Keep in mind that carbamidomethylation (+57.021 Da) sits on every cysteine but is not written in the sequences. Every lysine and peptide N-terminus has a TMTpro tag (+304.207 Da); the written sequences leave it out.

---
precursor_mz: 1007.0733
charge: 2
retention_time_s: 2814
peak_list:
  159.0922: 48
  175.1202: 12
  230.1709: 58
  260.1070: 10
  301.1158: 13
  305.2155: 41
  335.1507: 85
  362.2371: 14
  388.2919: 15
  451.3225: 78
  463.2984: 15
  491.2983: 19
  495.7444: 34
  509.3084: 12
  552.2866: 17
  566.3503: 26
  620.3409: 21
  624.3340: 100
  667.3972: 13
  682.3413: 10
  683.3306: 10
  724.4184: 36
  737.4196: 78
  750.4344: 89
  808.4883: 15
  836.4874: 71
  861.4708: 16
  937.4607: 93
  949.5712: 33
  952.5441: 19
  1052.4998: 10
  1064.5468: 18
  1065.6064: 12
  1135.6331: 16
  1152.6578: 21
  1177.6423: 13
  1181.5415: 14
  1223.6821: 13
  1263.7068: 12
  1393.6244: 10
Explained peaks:
ion	m/z
intact tag	305.2155
b1	362.2371
y1	451.3225
b2-H2O	491.2983
b2	509.3084
y2	566.3503
b3	624.3340
b4	737.4196
y4	750.4344
a5	808.4883
b5	836.4874
y5-NH3	861.4708
b6	949.5712
b8	1135.6331
y8	1177.6423
b9	1263.7068
Top hit: GFDLVLGEQPSDK
Estimated confidence: 90%
Runners-up: none
Monoisotopic mass: 2012.1076 Da | Error: +12.2 ppm | Intensity explained: 51% | Organism: Mus musculus | Measured neutral mass: 2012.132 Da

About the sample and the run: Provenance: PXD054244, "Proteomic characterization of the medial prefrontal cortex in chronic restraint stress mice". Organism: Mus musculus. The digesting enzyme was trypsin. Spectra from Orbitrap Fusion Lumos.